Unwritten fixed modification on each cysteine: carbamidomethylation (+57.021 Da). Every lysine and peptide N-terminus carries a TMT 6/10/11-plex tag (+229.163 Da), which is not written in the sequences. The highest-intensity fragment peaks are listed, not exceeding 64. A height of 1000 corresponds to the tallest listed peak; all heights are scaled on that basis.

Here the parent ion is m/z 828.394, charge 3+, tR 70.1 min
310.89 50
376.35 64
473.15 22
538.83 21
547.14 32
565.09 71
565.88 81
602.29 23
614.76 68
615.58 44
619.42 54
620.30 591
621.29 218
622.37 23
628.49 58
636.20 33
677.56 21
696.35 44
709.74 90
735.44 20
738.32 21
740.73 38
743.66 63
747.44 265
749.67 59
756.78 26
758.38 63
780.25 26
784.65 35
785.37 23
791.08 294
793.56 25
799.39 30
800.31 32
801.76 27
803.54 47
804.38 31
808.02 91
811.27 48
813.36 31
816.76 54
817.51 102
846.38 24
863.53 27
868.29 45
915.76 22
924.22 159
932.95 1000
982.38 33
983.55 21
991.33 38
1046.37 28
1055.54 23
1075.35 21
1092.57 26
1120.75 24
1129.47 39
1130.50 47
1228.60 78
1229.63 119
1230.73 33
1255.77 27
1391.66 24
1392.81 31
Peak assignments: 376.35 [y1], 620.30 [y3], 621.29 [y3 isotope], 628.49 [y8^2+], 696.35 [b8^2+], 749.67 [y4], 863.53 [y5], 982.38 [b5], 983.55 [b5 isotope], 1092.57 [y7], 1129.47 [b6], 1228.60 [b7], 1255.77 [y8], 1391.66 [b8]
Putative IDs:
1. YCWENFVYNDNEPFK - 99%
Share of listed intensity explained: 26%; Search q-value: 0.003; Organism: Homo sapiens

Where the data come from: The sample was taken from Homo sapiens. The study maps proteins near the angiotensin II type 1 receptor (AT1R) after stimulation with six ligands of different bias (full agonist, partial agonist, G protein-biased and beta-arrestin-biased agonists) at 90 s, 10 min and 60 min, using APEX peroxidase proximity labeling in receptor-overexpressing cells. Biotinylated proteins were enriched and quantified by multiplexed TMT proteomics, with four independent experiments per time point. Sample conditions: material: cells (streptavidin-enriched proximity-labeled proteins); genotype: doxycycline-inducible AT1R-APEX overexpression; extract: biotin-streptavidin enrichment; method: TMT multiplexed labeling, Orbitrap. Enzymatic digestion was performed using trypsin. Fragmentation = CID. Fragments were measured at unit resolution, so match them within 0.5 m/z.